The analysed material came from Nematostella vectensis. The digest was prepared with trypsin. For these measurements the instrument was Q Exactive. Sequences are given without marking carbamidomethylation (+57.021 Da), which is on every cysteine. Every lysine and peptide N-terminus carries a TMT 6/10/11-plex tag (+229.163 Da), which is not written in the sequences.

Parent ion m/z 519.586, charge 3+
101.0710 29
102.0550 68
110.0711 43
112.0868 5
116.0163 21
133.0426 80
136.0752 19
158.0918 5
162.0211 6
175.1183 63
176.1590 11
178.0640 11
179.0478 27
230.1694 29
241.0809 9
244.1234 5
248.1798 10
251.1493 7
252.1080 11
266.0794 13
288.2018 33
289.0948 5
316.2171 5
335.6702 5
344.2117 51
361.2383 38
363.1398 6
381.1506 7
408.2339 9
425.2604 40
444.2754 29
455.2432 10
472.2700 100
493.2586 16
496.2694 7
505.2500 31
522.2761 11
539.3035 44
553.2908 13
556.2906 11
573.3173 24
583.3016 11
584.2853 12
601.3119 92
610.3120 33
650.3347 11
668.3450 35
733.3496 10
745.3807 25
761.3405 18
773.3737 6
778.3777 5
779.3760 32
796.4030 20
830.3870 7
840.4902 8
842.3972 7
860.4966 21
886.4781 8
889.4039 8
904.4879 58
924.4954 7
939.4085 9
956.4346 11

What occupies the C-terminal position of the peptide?
R = arginine.

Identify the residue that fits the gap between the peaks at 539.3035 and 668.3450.
The residue mass of glutamate (E) is 129.0426, which matches the gap of 129.0415.

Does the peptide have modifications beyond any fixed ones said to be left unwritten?
No, there is none to report.

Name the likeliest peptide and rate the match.
#1 NQECQENHLR, confident

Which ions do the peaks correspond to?
472.2700: b2+
601.3119: b3+
133.0426: imm C(cam)
102.0550: imm E
175.1183: y1+
344.2117: b1+
539.3035: y4+
110.0711: imm H
425.2604: y3+
668.3450: y5+
288.2018: y2+
779.3760: y6-NH3+
444.2754: a2+
101.0710: imm Q
230.1694: intact tag
573.3173: a3+
796.4030: y6+
761.3405: b4+
584.2853: b3-NH3+
956.4346: y7+
583.3016: b3-H2O+
252.1080: NH internal
522.2761: y4-NH3+
650.3347: y5-H2O+
455.2432: b2-NH3+
733.3496: a4+
408.2339: y3-NH3+
939.4085: y7-NH3+
889.4039: b5+
251.1493: HL internal
381.1506: ENH internal
363.1398: ENH-H2O internal
158.0918: y1-NH3+
112.0868: imm R-NH3
316.2171: a1+
289.0948: CQ internal

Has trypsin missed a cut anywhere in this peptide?
Missed sites: 0.

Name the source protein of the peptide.
Asteroid domain-containing protein (NEMVEDRAFT_v1g221921, A7T3R9), residues 321 to 330.

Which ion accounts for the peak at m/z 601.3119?
m/z 601.3119 corresponds to b3+, i.e. the first 3 residues (NQE), charge 1+.

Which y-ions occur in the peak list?
y1, y2, y3, y4, y5, y6 and y7.